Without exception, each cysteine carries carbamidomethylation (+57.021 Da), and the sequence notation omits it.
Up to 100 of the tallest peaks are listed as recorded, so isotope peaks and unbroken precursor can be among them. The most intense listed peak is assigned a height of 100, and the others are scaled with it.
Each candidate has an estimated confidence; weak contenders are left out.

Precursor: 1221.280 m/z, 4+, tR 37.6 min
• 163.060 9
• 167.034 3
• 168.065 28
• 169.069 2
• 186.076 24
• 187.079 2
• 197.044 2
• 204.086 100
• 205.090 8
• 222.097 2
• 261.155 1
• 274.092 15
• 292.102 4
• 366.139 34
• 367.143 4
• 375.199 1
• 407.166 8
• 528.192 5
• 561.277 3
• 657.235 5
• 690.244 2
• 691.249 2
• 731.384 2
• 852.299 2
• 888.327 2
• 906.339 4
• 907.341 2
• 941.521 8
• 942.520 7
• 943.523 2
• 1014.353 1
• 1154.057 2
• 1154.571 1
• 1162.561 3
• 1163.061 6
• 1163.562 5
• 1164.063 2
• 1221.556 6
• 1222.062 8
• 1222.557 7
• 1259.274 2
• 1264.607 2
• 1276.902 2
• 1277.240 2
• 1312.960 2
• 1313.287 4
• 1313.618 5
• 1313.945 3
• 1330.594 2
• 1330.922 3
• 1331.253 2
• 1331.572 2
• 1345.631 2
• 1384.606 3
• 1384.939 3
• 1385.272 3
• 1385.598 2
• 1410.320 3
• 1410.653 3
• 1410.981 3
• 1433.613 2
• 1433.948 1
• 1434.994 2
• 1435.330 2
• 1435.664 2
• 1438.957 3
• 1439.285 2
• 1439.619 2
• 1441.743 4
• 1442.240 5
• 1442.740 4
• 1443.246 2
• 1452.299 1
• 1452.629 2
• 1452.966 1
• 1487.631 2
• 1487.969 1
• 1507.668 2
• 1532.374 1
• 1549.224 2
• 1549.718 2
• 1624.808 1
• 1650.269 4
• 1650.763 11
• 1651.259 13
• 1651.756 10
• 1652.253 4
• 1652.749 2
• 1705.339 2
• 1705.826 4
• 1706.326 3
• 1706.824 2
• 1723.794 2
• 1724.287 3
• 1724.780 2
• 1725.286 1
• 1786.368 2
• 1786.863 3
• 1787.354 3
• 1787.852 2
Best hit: no peptide assigned

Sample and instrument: Protease used: trypsin. The fragmentation method was HCD.